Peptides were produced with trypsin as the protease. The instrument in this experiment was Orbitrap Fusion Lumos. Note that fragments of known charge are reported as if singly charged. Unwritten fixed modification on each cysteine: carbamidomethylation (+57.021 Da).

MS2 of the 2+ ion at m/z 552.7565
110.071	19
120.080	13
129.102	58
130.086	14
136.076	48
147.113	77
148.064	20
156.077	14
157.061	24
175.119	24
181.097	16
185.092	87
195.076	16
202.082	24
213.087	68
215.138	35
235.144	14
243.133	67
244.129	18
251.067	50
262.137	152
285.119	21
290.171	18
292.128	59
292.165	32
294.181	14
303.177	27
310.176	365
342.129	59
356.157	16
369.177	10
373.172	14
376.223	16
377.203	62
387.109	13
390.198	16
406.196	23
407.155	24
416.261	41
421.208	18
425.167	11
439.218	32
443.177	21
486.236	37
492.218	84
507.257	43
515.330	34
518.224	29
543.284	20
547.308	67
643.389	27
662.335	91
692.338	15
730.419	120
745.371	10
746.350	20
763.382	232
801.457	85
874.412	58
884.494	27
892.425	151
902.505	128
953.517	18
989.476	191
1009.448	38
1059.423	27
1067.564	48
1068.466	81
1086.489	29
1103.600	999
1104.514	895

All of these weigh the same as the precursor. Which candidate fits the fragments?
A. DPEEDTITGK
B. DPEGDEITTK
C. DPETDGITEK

The peptide is DPETDGITEK (C). Matched ions (b and y): 6 for A, 6 for B and 10 for C.

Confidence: confident
Assignments:
763.382  y7
989.476  y9
892.425  y8
662.335  y6
185.092  a2
147.113  y1
213.087  b2
547.308  y5
377.203  y3
342.129  b3
129.102  y1-18
874.412  y8-18
486.236  y9-18(2+)
443.177  b4
746.350  y7-17
195.076  b2-18
130.086  y1-17
425.167  b4-18
745.371  y7-18